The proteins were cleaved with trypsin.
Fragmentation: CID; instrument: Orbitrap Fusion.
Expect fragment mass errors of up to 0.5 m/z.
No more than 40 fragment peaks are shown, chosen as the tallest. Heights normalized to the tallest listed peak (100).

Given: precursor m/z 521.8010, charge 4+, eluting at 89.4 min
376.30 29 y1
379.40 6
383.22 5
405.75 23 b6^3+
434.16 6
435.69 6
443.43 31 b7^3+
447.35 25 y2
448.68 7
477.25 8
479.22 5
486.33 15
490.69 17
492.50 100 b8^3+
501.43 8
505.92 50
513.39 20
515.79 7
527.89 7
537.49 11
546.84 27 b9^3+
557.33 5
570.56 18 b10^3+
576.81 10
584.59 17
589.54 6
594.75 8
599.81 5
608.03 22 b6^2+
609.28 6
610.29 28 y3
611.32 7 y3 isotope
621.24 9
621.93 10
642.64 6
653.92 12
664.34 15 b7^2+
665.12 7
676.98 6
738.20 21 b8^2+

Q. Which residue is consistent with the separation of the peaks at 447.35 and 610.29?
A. gap=162.94; residue=tyrosine (Y); residue mass=163.06

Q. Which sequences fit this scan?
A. [TMT6plex]-IDHK[TMT6plex]FDLM[Oxidation]YAK[TMT6plex], 99%